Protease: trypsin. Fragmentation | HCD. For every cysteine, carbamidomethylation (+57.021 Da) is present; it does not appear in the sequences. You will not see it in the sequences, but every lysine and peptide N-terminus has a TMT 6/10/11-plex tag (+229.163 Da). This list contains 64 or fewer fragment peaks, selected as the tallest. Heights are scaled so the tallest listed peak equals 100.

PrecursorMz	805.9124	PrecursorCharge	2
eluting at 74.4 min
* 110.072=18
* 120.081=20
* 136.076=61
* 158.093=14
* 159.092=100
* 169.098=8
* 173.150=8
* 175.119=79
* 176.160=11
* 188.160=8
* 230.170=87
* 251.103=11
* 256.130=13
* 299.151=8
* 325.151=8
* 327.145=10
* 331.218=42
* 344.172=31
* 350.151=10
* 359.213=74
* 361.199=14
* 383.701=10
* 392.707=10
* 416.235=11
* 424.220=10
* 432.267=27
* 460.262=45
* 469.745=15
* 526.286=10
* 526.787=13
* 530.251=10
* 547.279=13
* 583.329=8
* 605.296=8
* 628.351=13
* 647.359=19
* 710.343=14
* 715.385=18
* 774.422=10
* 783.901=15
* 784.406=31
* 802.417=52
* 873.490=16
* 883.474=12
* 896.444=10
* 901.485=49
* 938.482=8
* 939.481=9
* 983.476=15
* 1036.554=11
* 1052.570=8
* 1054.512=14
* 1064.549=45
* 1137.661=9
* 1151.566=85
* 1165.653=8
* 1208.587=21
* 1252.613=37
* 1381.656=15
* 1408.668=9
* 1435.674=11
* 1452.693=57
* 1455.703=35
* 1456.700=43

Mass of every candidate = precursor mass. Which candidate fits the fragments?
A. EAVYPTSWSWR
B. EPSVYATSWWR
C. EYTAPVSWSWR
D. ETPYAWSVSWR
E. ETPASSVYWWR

E = ETPASSVYWWR. Ion matches (b and y): 4 for A, 6 for B, 4 for C, 7 for D and 16 for E.

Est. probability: 0.99
Peaks accounted for: 159.092 [imm(W)], 230.170 [intact tag], 1151.566 [y9], 175.119 [y1], 359.213 [b1], 136.076 [imm(Y)], 802.417 [b6], 901.485 [b7], 1064.549 [b8], 460.262 [b2], 331.218 [a1], 1252.613 [y10], 344.172 [y2-NH3], 784.406 [b6-H2O], 432.267 [a2], 715.385 [b5], 873.490 [a7], 983.476 [y7], 158.093 [y1-NH3], 710.343 [y4], 361.199 [y2], 1054.512 [y8], 628.351 [b4], 256.130 [int. PAS], 547.279 [y3], 883.474 [b7-H2O], 1036.554 [a8], 350.151 [int. YW], 774.422 [a6], 530.251 [y3-NH3], 896.444 [y6], 169.098 [int. PA], 605.296 [int. PASSVY]